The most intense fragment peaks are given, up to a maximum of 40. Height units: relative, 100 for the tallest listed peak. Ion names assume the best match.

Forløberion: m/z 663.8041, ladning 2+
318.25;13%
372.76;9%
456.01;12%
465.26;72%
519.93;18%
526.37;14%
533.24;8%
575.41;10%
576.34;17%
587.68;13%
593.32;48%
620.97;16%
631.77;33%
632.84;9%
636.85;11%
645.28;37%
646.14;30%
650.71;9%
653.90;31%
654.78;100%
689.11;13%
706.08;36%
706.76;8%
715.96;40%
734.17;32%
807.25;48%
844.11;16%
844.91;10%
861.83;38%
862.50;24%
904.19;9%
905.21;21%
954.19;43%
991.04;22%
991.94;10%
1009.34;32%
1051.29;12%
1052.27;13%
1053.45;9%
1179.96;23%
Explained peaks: 318.25 (y_3); 372.76 (b_4); 465.26 (y_4); 519.93 (b_5); 533.24 (y_9-H2O²⁺); 593.32 (y_5); 620.97 (b_6); 654.78 (parent-H2O²⁺); 706.08 (y_6); 734.17 (b_7); 807.25 (y_7); 844.11 (b_8-H2O); 844.91 (b_8-H2O M+1); 954.19 (y_8); 1009.34 (b_9)
Sequence: AGDEM(+15.99)TLQFGNK, near certain, 99%
Formula: C55H87N15O21S
Monoisotopic mass: 1325.5922 Da
Mass error: +1.1 ppm
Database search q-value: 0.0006
Precursor neutral mass: 1325.594 Da
Residues whose order the peaks leave open: A1-E4, G10-K12

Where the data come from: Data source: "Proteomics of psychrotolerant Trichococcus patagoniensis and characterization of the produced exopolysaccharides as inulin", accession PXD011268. Sample from Trichococcus patagoniensis. The proteins had been digested by trypsin. Spectra from LTQ Orbitrap, fragmentation method CID. Fragment masses are of low resolution, good to about 0.5 m/z.